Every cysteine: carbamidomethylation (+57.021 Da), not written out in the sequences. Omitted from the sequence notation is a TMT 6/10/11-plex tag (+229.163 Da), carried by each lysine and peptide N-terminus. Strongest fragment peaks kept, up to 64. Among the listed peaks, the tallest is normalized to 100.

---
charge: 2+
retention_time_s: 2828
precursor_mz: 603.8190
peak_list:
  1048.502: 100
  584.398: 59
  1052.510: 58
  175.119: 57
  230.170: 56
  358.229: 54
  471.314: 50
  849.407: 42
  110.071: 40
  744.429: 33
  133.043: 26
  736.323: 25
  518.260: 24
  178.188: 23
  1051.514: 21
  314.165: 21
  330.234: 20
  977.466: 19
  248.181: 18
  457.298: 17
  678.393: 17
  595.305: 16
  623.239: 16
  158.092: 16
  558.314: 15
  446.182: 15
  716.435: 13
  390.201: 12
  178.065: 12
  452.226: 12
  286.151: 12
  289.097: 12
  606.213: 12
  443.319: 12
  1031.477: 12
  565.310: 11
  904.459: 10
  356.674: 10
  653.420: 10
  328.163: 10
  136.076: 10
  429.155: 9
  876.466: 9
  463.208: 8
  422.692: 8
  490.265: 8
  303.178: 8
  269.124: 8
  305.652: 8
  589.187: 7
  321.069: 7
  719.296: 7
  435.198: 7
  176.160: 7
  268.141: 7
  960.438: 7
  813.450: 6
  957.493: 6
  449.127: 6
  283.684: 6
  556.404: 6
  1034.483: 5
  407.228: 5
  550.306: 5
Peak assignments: 175.119: y1+, 303.178: y2+, 463.208: y3+, 623.239: y4+, 736.323: y5+, 849.407: y6+, 358.229: b1+, 471.314: b2+, 584.398: b3+, 744.429: b4+, 904.459: b5+, 158.092: y1-NH3+, 286.151: y2-NH3+, 446.182: y3-NH3+, 606.213: y4-NH3+, 719.296: y5-NH3+, 330.234: a1+, 443.319: a2+, 556.404: a3+, 716.435: a4+, 876.466: a5+, 595.305: p-NH3++, 289.097: CQ internal, 321.069: CC internal, 449.127: CCQ internal, 133.043: Imm-C(cam), 230.170: cleaved tag
Call: QILCCQR
Confidence: 0.99
Elemental formula: C46[13C]4H88N15[15N]O14S2
Intensity explained: 51%
Bond coverage: 6 of 6
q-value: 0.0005
Protein: Lysophosphatidic acid receptor 1 (LPAR1, Q92633)
Order not shown by the fragments: none

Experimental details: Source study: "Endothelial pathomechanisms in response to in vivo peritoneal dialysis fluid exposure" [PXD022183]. organism=Homo sapiens. The peptides result from digestion with trypsin. Run on Q Exactive, fragmented with HCD.